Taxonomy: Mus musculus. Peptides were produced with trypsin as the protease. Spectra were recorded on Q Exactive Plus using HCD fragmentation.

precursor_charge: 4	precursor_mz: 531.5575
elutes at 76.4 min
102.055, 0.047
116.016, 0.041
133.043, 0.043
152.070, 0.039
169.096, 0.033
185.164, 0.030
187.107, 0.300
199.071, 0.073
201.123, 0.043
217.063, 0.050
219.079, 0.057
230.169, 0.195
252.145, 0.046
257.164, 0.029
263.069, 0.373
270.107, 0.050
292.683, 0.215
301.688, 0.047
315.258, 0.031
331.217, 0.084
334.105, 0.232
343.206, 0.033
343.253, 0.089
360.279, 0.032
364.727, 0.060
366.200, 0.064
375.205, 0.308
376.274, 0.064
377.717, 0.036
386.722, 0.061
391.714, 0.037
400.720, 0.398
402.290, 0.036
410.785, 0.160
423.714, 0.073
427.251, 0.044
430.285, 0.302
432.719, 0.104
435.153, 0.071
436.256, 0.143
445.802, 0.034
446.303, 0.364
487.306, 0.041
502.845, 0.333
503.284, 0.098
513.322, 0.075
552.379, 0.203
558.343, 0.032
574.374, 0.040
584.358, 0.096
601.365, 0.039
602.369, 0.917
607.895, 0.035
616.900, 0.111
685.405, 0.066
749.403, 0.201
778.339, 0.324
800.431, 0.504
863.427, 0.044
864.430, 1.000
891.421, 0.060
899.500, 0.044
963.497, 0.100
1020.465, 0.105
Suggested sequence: [TMT6plex]-IC[Carbamidomethyl]C[Carbamidomethyl]DLEVLASK[TMT6plex]K[TMT6plex] 99%
Mass error: -4.2 ppm; Share of listed intensity explained: 26%; Bond coverage: 9 of 11; Species: Mus musculus
Labelled peaks:
y_4^2 446.303
y_5^2 502.845
b_4 778.339
y_6^2 552.379
tag ion 230.169
y_3^2 410.785
y_7^2 616.900
b_6 1020.465
b_2 503.284
b_1 343.253
y_1 376.274
b_5 891.421
imm E 102.055
a_5 863.427
imm C(cam) 133.043
y_7-H2O^2 607.895
a_1 315.258